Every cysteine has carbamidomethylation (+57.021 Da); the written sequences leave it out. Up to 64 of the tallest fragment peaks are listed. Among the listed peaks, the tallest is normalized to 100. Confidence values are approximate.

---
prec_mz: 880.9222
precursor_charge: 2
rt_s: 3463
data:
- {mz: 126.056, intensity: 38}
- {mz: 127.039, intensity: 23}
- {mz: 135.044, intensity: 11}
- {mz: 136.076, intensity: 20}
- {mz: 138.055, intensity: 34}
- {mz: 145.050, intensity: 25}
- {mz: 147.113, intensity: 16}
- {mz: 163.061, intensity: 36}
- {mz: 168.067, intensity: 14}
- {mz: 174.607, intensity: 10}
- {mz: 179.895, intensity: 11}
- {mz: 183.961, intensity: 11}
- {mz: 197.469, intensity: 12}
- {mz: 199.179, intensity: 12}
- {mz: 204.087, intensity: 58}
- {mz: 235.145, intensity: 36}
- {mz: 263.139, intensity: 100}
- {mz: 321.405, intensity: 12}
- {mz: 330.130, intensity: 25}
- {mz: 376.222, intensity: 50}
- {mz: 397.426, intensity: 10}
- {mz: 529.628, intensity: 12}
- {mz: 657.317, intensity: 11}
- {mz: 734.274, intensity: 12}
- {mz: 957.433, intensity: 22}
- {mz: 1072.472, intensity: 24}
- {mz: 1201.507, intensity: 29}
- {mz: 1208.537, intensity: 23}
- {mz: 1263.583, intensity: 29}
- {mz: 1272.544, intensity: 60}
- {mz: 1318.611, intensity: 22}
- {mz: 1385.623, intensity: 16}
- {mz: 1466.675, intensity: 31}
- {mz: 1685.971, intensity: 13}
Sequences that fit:
1) VYLLAEDGENYSM[Oxidation]LK - 0.99
Modified residues: oxidation on M13
Matched intensity: 47%
Order not fixed by the main ion series: V1-Y2, G8-N10, Y11-L14
Annotation:
- 263.139: b2
- 1272.544: y11
- 376.222: b3
- 235.145: a2
- 1201.507: y10
- 1072.472: y9
- 1208.537: y11-CH4SO
- 957.433: y8
- 136.076: immonium Y
- 1385.623: y12
- 147.113: y1
- 657.317: y5

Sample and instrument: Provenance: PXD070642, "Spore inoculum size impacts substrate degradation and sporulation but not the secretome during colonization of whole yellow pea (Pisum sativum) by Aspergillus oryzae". The study's record names Lathyrus oleraceus and Aspergillus oryzae RIB40. Sample details: material: aqueous extract of colonized pea; time: 7 days; medium: whole yellow pea (solid-state fermentation). Protease for the digest: trypsin. Data acquired on Orbitrap Exploris 480.